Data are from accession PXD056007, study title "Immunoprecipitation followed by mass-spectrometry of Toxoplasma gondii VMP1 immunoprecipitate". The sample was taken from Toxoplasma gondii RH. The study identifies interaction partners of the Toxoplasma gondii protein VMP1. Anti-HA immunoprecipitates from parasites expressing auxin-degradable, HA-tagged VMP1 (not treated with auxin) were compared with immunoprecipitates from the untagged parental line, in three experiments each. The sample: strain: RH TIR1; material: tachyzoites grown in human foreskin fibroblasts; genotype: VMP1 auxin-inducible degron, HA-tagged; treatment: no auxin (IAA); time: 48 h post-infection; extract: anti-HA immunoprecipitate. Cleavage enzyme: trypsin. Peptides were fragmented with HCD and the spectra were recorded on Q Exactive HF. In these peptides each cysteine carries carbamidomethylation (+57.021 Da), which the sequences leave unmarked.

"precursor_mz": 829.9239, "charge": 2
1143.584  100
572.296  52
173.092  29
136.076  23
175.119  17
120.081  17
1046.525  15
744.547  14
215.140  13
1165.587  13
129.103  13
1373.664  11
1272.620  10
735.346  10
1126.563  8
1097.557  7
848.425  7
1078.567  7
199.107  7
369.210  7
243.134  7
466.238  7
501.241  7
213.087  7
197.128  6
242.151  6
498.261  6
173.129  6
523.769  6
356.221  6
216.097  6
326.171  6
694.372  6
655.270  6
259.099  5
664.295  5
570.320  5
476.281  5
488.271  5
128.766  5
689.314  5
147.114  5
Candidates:
- TALTEPPTLAYS[Formyl]PNR, probability 85%
Modifications: formylation on S12 | Theoretical neutral mass: 1657.8312 Da | Precursor error: +1.3 ppm | Matched intensity: 70% | Cleavages seen: 10 of 14 | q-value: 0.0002 | Observed mass: 1657.833 Da
Peaks accounted for:
* 136.08 = imm. Y
* 173.09 = b2
* 175.12 = y1
* 197.13 = internal LT-H2O
* 199.11 = internal PT
* 213.09 = internal S[Formyl]P
* 215.14 = internal LT
* 369.21 = b4-H2O
* 466.24 = y8-H2O 2+
* 498.26 = b5-H2O
* 501.24 = y4
* 523.77 = y9 2+
* 572.30 = y10 2+
* 664.30 = y5
* 735.35 = y6
* 848.43 = y7
* 1046.53 = y9
* 1126.56 = y10-NH3
* 1143.58 = y10
* 1272.62 = y11
* 1373.66 = y12